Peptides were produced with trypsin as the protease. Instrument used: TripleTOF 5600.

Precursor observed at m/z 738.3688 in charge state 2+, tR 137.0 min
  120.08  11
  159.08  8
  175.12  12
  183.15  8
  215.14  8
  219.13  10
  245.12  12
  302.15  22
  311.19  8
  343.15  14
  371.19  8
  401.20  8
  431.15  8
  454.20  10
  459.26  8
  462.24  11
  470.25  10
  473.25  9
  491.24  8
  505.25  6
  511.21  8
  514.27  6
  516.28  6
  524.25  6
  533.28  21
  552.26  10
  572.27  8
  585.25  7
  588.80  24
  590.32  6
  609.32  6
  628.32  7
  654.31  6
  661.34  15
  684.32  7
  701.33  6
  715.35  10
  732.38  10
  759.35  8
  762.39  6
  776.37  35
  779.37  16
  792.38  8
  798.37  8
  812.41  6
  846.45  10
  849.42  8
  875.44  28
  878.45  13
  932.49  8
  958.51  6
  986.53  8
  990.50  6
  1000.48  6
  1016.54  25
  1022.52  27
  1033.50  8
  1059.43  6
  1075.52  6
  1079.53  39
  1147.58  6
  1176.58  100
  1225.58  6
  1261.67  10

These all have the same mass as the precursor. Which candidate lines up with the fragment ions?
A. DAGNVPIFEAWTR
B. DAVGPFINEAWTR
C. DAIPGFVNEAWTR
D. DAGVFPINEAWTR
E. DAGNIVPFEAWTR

Answer: C
Matched fragment ions of the b and y series: 3 for A, 4 for B, 9 for C, 4 for D and 3 for E.

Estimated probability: 99%
Peak labels: 1176.58 -> y10 | 1079.53 -> y9 | 776.37 -> y6 | 875.44 -> y7 | 1022.52 -> y8 | 588.80 -> y10++ | 533.28 -> y4 | 175.12 -> y1 | 120.08 -> imm. F | 462.24 -> y3 | 759.35 -> y6-NH3